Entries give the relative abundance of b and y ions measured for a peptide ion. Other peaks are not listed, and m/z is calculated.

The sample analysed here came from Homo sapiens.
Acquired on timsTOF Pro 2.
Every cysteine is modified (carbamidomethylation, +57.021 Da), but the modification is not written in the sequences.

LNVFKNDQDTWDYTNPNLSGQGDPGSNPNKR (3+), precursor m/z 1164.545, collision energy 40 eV
	435.233=80 "y8^2"
	474.271=46 "b4"
	514.310=37 "y4"
	869.459=78 "y8"
	1008.480=54 "y19^2"
	1033.466=19 "b17^2"
	1041.507=83 "y10"
	1159.033=81 "y21^2"
	1209.557=39 "y22^2"
	1312.088=44 "b23^2"
	1331.100=100 "y24^2"

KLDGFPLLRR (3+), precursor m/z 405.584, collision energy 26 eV
	279.198=79 "y4^2"
	327.724=51 "y5^2"
	357.213=12 "b3"
	401.258=27 "y6^2"
	429.769=100 "y7^2"
	487.283=68 "y8^2"
	543.825=29 "y9^2"
	557.388=27 "y4"
	561.303=25 "b5"
	654.441=86 "y5"
	858.531=12 "y7"

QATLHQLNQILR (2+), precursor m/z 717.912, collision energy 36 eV
	401.287=64 "y3"
	643.389=59 "y5"
	679.352=64 "b6"
	756.473=100 "y6"
	884.531=25 "y7"
	1021.590=93 "y8"
	1235.722=32 "y10"
	1306.759=59 "y11"

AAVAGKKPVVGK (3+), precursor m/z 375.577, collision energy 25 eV
	303.203=67 "y3"
	402.271=100 "y4"
	406.771=75 "y8^2"
	442.290=46 "y9^2"
	499.324=75 "y5"
	627.419=56 "y6"
	812.535=50 "y8"
	883.572=92 "y9"

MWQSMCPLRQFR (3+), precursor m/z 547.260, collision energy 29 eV
	318.127=12 "b2"
	408.746=20 "y6^2"
	446.186=6 "b3"
	450.246=26 "y3"
	488.761=25 "y7^2"
	554.281=53 "y8^2"
	597.797=79 "y9^2"
	606.347=28 "y4"
	661.826=100 "y10^2"
	754.866=40 "y11^2"
	816.484=6 "y6"

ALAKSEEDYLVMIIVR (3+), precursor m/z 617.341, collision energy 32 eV
	274.187=27 "y2"
	387.271=67 "y3"
	500.355=71 "y4"
	504.238=69 "b9^2"
	610.314=33 "b11^2"
	631.396=99 "y5"
	730.464=100 "y6"
	843.548=12 "y7"
	844.405=12 "b8"
	1007.468=64 "b9"
	1120.552=29 "b10"
	1121.639=19 "y9"
	1219.620=30 "b11"

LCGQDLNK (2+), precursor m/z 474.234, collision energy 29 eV
	261.156=24 "y2"
	374.240=80 "y3"
	489.267=57 "y4"
	574.229=100 "b5"
	617.325=91 "y5"
	674.347=85 "y6"
	834.377=54 "y7"

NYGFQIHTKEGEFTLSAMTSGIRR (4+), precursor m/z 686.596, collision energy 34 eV
	278.114=56 "b2"
	335.135=14 "b3"
	446.245=15 "y8^2"
	482.203=59 "b4"
	489.761=90 "y9^2"
	545.277=16 "b9^2"
	546.303=51 "y10^2"
	588.358=32 "y5"
	596.827=18 "y11^2"
	609.799=59 "b10^2"
	670.361=36 "y12^2"
	763.393=84 "y14^2"
	827.914=100 "y15^2"
	891.483=40 "y8"
	891.962=29 "y16^2"
	942.486=40 "y17^2"
	961.453=66 "b8"
	1011.015=32 "y18^2"

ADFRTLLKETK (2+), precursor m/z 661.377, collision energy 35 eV
	377.203=20 "y3"
	490.241=20 "b4"
	505.298=73 "y4"
	618.382=20 "y5"
	704.373=71 "b6"
	817.457=100 "b7"
	945.552=45 "b8"
	1175.642=75 "b10"

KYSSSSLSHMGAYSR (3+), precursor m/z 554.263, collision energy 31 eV
	379.198=33 "b3"
	411.190=95 "y7^2"
	420.709=67 "b8^2"
	425.214=39 "y3"
	553.262=41 "b5"
	553.273=20 "y5"
	554.758=100 "b10^2"
	554.764=24 "y10^2"
	598.280=35 "y11^2"
	684.313=50 "y6"
	685.312=36 "y13^2"
	766.844=8 "y14^2"
	821.372=19 "y7"
	840.410=8 "b8"
	908.404=17 "y8"
	977.469=34 "b9"
	1021.488=23 "y9"
	1108.509=19 "b10"
	1195.552=39 "y11"
	1369.616=8 "y13"

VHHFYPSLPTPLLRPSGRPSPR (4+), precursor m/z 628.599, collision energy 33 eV
	237.135=69 "b2"
	374.194=94 "b3"
	391.193=73 "b6^2"
	427.236=46 "y8^2"
	434.709=100 "b7^2"
	456.257=14 "y4"
	505.286=46 "y9^2"
	521.262=75 "b4"
	666.897=56 "y12^2"
	669.379=25 "y6"
	684.325=32 "b5"
	756.411=29 "y7"
	765.947=78 "y14^2"
	781.378=69 "b6"
	822.489=14 "y15^2"
	853.464=56 "y8"
	866.005=54 "y16^2"
	914.531=29 "y17^2"
	996.063=15 "y18^2"
	1069.597=41 "y19^2"

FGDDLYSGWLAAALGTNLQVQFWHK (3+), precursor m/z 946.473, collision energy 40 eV
	284.172=35 "y2"
	320.124=34 "b3"
	435.151=100 "b4"
	470.251=57 "y3"
	486.756=21 "y7^2"
	548.235=42 "b5"
	600.320=60 "y9^2"
	617.319=32 "y4"
	650.844=25 "y10^2"
	711.298=51 "b6"
	735.896=45 "y12^2"
	745.378=10 "y5"
	771.415=10 "y13^2"
	798.330=44 "b7"
	806.933=19 "y14^2"
	842.452=33 "y15^2"
	844.446=9 "y6"
	898.994=19 "y16^2"
	972.505=25 "y7"
	992.034=32 "y17^2"
	1020.544=47 "y18^2"
	1064.060=33 "y19^2"
	1145.592=38 "y20^2"
	1199.632=18 "y9"
	1202.134=50 "y21^2"
	1296.589=42 "b12"
	1300.680=12 "y10"
	1357.701=30 "y11"
	1367.627=19 "b13"
	1470.785=36 "y12"
	1541.822=26 "y13"
	1612.859=10 "y14"

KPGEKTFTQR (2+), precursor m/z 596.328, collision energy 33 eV
	226.155=14 "b2"
	303.178=12 "y2"
	404.225=23 "y3"
	412.219=22 "b4"
	540.314=6 "b5"
	551.294=50 "y4"
	652.341=100 "y5"
	780.436=8 "y6"
	909.479=31 "y7"
	966.500=58 "y8"
	1017.536=33 "b9"
	1063.553=84 "y9"

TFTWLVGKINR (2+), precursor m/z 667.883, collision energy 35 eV
	249.123=17 "b2"
	289.162=30 "y2"
	350.171=45 "b3"
	402.246=44 "y3"
	530.341=27 "y4"
	536.250=23 "b4"
	587.362=92 "y5"
	649.334=31 "b5"
	686.431=100 "y6"
	799.515=62 "y7"
	985.594=30 "y8"
	1086.642=32 "y9"